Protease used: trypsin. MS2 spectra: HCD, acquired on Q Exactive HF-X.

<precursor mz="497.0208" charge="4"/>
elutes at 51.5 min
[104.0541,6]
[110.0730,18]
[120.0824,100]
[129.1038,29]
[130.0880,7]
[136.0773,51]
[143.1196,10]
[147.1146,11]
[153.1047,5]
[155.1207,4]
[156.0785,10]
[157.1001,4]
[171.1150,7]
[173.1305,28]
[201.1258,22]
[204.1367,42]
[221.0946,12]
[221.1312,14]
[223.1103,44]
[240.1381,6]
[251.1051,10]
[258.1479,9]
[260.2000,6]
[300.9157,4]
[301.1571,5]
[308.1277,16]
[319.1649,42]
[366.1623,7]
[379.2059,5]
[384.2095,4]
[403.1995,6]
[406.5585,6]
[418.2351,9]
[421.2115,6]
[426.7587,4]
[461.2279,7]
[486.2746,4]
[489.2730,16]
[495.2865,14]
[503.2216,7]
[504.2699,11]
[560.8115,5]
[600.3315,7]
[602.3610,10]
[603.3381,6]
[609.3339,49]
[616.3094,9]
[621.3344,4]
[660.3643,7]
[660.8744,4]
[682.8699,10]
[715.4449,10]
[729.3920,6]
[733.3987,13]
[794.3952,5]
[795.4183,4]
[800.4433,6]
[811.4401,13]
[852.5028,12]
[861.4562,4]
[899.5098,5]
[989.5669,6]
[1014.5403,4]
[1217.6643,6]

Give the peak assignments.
{"147.11": "y1", "204.14": "y2", "319.16": "y3", "418.24": "y4", "489.27": "y5", "602.36": "y6", "715.44": "y7", "852.50": "y8", "426.76": "y8++", "989.57": "y9", "495.29": "y9++", "560.81": "y10++", "1217.66": "y11", "609.33": "y11++", "406.56": "y11+++", "682.87": "y12++", "733.40": "y13++", "811.44": "y15++", "201.13": "b2", "421.21": "b4", "621.33": "b6", "129.10": "y1-H2O", "130.09": "y1-NH3", "301.16": "y3-H2O", "403.20": "b4-H2O", "173.13": "a2", "143.12": "int(AV-CO)", "157.10": "int(GV)", "171.12": "int(AV)", "221.09": "int(YG)", "223.11": "int(SY-CO)", "240.14": "int(GVT-H2O)", "251.11": "int(SY)", "258.15": "int(GVT)", "308.13": "int(SYG)", "366.16": "int(PMH)", "503.22": "int(PMHH)", "616.31": "int(PMHHL)", "729.39": "int(PMHHLI)", "104.05": "M immonium", "110.07": "H immonium", "120.08": "F immonium", "136.08": "Y immonium"}

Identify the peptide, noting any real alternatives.
* LSYGVTFPMHHLIAVN(+0.98)GK [0.99]